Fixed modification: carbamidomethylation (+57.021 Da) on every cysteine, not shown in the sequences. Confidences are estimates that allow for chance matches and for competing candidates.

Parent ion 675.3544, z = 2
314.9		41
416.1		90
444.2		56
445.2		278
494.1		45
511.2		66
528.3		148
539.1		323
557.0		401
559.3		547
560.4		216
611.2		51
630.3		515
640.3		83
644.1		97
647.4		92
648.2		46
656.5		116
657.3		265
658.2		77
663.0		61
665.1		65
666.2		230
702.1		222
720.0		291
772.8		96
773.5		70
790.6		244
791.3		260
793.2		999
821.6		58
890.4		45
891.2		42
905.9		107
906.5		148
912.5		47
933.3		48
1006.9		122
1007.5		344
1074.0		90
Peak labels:
mz,ion
559.3,y5
630.3,y6
793.2,y7
906.5,y8
1007.5,y9
557.0,b6
791.3,b8
539.1,b6-H2O
773.5,b8-H2O
416.1,a5
666.2,p-H2O 2+
560.4,y5 iso1
Peptide: GTAITLYAPGEEK, probability 0.99
Mods: none | Formula: C60H96N14O21 | Theoretical neutral mass: 1348.6874 Da | Matched intensity: 58% | From protein: DEAD-box ATP-dependent RNA helicase CshB (cshB, A0A2T5ILC8) | Observed mass: 1348.694 Da | Residues the ladder does not order: G1-I4, P9-K13

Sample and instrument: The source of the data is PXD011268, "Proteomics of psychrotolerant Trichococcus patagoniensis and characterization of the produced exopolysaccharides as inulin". Taxonomy: Trichococcus patagoniensis. The sample: strain: DSM 18806T; material: cells; treatment: growth at 0 °C; extract: French press lysate, in-gel tryptic digest; fraction: gel slice b. The digestion used trypsin. Data were collected with CID fragmentation on LTQ Orbitrap. Fragment m/z values are accurate only to about 0.5.